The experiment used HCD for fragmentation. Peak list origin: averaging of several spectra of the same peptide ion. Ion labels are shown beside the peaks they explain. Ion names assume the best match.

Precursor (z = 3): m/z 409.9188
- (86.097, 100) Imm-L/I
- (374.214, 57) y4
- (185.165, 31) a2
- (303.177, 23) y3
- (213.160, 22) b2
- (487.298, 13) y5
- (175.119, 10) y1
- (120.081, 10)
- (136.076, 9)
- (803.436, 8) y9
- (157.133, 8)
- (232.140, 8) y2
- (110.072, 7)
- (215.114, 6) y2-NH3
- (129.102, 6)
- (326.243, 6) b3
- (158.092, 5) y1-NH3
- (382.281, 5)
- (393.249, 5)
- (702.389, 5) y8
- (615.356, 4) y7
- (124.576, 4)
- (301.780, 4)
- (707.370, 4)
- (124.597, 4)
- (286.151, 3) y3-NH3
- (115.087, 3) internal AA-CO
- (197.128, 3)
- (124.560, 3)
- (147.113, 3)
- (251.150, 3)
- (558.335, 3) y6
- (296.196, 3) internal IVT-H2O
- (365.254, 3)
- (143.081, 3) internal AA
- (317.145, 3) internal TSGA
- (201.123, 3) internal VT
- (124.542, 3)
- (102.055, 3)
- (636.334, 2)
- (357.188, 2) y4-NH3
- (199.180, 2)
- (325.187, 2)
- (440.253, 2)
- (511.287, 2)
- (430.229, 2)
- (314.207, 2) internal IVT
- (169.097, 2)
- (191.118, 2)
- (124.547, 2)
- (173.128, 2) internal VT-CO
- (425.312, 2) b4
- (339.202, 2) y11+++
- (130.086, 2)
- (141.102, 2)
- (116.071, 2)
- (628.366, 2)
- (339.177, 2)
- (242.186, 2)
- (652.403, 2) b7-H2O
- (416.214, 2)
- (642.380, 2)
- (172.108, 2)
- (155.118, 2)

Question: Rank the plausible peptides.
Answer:
1. IVIVTSGAIAAGR - 99%